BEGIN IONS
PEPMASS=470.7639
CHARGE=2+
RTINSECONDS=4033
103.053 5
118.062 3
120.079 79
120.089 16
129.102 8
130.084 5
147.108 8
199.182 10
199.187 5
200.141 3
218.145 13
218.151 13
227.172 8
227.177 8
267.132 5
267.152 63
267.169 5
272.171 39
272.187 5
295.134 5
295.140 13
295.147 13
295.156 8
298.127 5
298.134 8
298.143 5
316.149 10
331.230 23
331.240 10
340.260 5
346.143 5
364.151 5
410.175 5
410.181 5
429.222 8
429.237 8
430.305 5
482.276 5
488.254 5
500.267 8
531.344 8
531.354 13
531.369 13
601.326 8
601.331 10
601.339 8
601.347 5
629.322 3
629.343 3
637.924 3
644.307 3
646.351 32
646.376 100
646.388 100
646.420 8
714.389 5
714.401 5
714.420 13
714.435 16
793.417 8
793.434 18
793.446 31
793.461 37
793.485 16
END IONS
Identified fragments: 218.151 is y2, 331.230 is y3, 430.305 is y4, 531.354 is y5, 646.376 is y6, 793.446 is y7, 295.147 is b2, 410.175 is b3, 129.102 is y1-18, 130.084 is y1-17, 200.141 is y2-18, 629.343 is y6-17, 267.152 is a2, 346.143 is int FDT-18, 364.151 is int FDT, 429.237 is int DTVL, 120.079 is F immonium
Candidate: FFDTVLAK
Match probability: 0.99
Modified residues: none; Chemical formula: C46H69N9O12; Calculated monoisotopic mass: 939.5066 Da; Matched intensity: 41%; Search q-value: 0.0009; Observed mass: 939.513 Da

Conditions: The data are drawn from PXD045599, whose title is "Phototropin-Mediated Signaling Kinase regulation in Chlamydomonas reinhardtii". The sample was taken from Chlamydomonas reinhardtii. The digestion used trypsin. Spectrometer: TripleTOF 5600.